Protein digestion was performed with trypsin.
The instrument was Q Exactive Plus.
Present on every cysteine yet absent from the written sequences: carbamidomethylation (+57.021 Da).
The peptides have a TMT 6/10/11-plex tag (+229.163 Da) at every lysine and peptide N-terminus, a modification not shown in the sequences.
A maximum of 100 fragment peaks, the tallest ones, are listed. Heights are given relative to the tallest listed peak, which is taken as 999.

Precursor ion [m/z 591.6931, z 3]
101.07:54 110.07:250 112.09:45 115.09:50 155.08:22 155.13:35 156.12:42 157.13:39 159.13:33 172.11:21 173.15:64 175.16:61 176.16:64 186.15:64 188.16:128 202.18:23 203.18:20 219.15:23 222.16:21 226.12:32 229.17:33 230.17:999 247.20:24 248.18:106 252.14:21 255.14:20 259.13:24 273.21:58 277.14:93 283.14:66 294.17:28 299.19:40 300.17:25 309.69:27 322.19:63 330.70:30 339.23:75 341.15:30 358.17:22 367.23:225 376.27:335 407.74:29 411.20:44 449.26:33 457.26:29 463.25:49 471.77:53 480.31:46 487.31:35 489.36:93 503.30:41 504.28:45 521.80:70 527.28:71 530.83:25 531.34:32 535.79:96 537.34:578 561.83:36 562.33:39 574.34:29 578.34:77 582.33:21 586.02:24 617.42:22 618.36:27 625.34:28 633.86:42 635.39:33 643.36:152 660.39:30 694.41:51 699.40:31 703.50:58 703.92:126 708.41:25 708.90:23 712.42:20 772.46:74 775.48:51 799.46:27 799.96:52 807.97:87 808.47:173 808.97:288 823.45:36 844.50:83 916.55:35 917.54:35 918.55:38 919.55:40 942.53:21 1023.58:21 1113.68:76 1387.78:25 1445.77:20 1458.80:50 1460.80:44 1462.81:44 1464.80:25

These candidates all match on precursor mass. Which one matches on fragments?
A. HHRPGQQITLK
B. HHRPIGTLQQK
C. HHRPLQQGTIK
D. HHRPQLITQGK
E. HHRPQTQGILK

Answer: A

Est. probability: 0.99
Peak assignments: 101.07 imm. Q, 110.07 imm. H, 112.09 imm. R-17, 230.17 cleaved tag, 283.14 internal-PGQ, 322.19 b3-17^2+, 330.70 b3^2+, 339.23 a1, 367.23 b1, 376.27 y1, 407.74 b5^2+, 411.20 internal-PGQQ, 463.25 b6-17^2+, 471.77 b6^2+, 480.31 y6^2+, 489.36 y2, 504.28 b2, 527.28 b7-17^2+, 535.79 b7^2+, 586.02 p-17^3+, 633.86 b9-18^2+, 635.39 y9^2+, 643.36 b3-17, 660.39 b3, 699.40 b10^2+, 703.50 y4, 703.92 y10^2+, 942.53 b6, 1113.68 y8